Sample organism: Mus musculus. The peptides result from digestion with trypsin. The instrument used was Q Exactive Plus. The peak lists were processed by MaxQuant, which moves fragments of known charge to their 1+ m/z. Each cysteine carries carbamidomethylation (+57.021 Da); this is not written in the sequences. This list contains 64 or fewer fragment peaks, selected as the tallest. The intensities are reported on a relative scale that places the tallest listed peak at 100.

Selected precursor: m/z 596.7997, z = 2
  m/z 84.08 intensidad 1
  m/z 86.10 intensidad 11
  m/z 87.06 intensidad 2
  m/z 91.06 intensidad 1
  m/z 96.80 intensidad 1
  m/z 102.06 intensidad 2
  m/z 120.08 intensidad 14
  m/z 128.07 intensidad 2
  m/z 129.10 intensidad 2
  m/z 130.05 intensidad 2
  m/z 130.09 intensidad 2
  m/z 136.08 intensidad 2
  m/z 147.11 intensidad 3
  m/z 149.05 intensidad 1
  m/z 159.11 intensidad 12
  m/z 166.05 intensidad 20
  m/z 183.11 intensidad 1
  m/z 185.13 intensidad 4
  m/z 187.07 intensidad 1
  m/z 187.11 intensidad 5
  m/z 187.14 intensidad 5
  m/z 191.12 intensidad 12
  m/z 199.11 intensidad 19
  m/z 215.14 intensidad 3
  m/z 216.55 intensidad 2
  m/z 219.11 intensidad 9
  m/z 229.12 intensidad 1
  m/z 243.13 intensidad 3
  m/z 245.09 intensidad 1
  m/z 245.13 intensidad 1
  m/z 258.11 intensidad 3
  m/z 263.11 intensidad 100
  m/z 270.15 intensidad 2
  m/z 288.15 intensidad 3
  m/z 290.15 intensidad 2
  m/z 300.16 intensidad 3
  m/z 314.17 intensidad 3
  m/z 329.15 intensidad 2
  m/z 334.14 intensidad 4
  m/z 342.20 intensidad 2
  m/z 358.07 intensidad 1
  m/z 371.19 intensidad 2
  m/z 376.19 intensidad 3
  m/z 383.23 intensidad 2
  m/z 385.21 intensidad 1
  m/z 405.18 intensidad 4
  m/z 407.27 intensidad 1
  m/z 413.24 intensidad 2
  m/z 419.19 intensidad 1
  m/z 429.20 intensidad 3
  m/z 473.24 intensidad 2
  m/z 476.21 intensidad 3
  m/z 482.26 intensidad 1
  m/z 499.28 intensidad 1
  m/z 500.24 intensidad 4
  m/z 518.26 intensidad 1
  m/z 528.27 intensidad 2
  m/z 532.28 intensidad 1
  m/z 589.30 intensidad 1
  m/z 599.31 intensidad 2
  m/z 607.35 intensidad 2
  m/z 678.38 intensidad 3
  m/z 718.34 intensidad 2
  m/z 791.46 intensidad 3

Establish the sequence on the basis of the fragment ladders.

The precursor m/z of 596.7997 at charge 2+ translates to a neutral mass of 1191.585 Da.

From a start of water plus a proton (19.018), the y ions read from the C-terminal end:
y1 166.05: +147.03 = M(+15.99)
y2 263.11: +97.06 = P
y3 376.19: +113.08 = L/I
What is left from the last y ion to MH+: 816.40 = unidentified residues

b-ion ladder, read starting at the N-terminus, from a single proton (1.007):
b2 219.11: +218.10 = a gap that may be A + F (this step gives no order)
b3 290.15: +71.04 = A
b4 405.18: +115.03 = D
b5 476.21: +71.03 = A
b6 589.30: +113.09 = L/I
b7 718.34: +129.04 = E

The complement of y 376.19 lies 99.07 from b 718.34: V

Result: [218.10 Da]ADALEVLPM(+15.99), incomplete where a mass is shown. Mass does not tell L from I, so L stands for either.

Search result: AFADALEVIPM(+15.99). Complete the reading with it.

AF accounts for the 218.10 gap (calc. 218.106).
Whole peptide: calculated 1191.585 Da, measured 1191.585.

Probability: 0.99
Matched peaks: 263.11 (y2), 166.05 (y1), 199.11 (y2-64), 120.08 (imm(F)), 191.12 (a2), 86.10 (imm(L/I)), 219.11 (b2), 334.14 (int. FAD), 185.13 (int. AL), 405.18 (b4), 215.14 (int. LE-28), 476.21 (b5), 258.11 (int. ADA), 314.17 (int. ALE), 243.13 (int. LE), 376.19 (y3), 300.16 (int. DAL), 342.20 (int. LEV), 413.24 (int. ALEV), 718.34 (b7), 290.15 (b3), 371.19 (int. ADAL), 102.06 (imm(E)), 187.07 (int. AD), 589.30 (b6), 245.09 (y2-18), 229.12 (int. EV)